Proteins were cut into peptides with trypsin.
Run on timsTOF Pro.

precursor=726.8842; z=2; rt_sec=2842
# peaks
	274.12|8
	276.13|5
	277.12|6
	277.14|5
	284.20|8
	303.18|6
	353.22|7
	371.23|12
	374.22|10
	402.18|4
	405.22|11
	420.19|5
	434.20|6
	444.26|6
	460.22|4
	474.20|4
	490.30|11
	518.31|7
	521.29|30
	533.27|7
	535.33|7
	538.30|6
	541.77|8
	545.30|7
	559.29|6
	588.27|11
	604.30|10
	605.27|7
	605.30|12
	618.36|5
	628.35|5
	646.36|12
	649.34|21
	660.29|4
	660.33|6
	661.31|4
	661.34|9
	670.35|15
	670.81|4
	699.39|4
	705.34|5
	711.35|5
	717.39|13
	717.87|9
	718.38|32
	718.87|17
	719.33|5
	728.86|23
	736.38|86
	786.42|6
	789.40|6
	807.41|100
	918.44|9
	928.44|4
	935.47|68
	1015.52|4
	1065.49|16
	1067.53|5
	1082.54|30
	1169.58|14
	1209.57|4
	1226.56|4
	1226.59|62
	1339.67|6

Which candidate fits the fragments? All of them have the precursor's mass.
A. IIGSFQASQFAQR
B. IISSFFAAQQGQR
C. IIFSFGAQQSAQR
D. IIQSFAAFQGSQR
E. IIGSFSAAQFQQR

A fits best. Ion matches (b and y): 18 for A, 4 for B, 5 for C, 4 for D and 11 for E.

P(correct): 99%
Interpreted peaks: 807.41 is y7; 736.38 is y6; 935.47 is y8; 1226.59 is y11; 718.38 is precursor-NH3^2; 521.29 is y4; 1082.54 is y9; 649.34 is y5; 670.35 is y12^2; 1169.58 is y10; 717.39 is b7; 646.36 is b6; 371.23 is b4; 405.22 is int. IGSF; 490.30 is a5; 374.22 is y3; 918.44 is y8-NH3; 717.87 is precursor-H2O^2; 661.34 is y12-H2O^2; 541.77 is y9^2; 284.20 is b3; 353.22 is b4-H2O; 518.31 is b5; 303.18 is y2; 789.40 is y7-H2O; 434.20 is int. SFQA; 1339.67 is y12; 786.42 is b8-H2O; 628.35 is b6-H2O; 618.36 is a6; 719.33 is y6-NH3; 276.13 is int. FQ; 420.19 is int. GSFQ; 1209.57 is y11-NH3; 699.39 is b7-H2O